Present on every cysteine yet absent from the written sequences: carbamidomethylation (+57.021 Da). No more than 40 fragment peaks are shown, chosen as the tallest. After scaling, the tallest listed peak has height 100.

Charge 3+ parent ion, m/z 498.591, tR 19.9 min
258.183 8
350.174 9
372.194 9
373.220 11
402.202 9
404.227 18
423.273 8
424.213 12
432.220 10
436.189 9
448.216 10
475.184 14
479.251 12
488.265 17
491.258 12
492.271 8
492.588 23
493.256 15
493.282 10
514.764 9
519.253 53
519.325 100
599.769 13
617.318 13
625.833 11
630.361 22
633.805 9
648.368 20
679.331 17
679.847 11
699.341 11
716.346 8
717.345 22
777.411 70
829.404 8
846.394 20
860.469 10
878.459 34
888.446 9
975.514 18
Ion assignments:
mz,ion
519.325,y4
648.368,y5
777.411,y6
878.459,y7
975.514,y8
488.265,y8++
448.216,b4
519.253,b5
717.345,b7
846.394,b8
258.183,y2-NH3
630.361,y5-H2O
479.251,y8-H2O++
514.764,y9-H2O++
699.341,b7-H2O
350.174,b7-H2O++
491.258,a5
492.588,precursor-H2O+++
373.220,internal PFK
404.227,internal KGFA
Match: DKGFAPTEEPFKK 99%
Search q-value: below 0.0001

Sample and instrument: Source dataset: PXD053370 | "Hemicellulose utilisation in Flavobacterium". This one is from Flavobacterium sp. F52. Sample conditions: strain: DSM2064 (UW101); material: whole cells; medium: minimal A medium with xyloglucan. The digest was prepared with trypsin. Instrument of acquisition: Orbitrap Fusion.